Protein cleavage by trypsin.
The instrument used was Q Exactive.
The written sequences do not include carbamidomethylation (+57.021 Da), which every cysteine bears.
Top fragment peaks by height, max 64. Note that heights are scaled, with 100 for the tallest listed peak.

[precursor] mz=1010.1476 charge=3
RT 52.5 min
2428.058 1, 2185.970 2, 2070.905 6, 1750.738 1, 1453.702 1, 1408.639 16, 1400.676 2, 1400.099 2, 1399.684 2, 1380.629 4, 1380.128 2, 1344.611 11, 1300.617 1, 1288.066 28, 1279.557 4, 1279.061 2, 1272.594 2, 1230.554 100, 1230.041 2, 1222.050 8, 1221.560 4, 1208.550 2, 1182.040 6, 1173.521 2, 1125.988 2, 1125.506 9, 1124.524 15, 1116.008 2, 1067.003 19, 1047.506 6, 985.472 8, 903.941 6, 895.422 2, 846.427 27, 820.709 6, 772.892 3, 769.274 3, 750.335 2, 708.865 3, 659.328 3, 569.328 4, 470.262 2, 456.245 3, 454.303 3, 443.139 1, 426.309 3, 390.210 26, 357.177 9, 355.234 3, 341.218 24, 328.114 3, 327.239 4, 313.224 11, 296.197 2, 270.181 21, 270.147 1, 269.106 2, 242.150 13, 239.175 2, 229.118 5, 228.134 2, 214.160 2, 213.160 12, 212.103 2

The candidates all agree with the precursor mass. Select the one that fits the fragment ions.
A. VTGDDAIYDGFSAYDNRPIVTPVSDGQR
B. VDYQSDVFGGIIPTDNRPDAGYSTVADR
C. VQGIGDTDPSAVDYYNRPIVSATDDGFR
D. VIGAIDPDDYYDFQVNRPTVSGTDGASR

D = VIGAIDPDDYYDFQVNRPTVSGTDGASR.

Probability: 99%
Annotated peaks: b2 (213.16); int(QV) (228.13); int(ID) (229.12); int(IGA) (242.15); b3 (270.18); a4 (313.22); int(DPD) (328.11); b4 (341.22); int(IGAI) (355.23); int(GAID) (357.18); y4 (390.21); a5 (426.31); int(DPDD) (443.14); b5 (454.30); b6 (569.33); y13++ (659.33); y14++ (708.87); y8 (750.34); y15++ (772.89); y16++ (846.43); y17-NH3++ (895.42); y17++ (903.94); y18++ (985.47); y11 (1047.51); y19++ (1067.00); y20-NH3++ (1116.01); y20++ (1124.52); y21-NH3++ (1173.52); y21++ (1182.04); y22-H2O++ (1221.56); y22-NH3++ (1222.05); y22++ (1230.55); y23-H2O++ (1279.06); y23-NH3++ (1279.56); y23++ (1288.07); y13-NH3 (1300.62); y24++ (1344.61); y25++ (1380.13); y25++ isotope (1380.63); y14-NH3 (1399.68); y14-NH3 isotope (1400.68); y26++ (1408.64)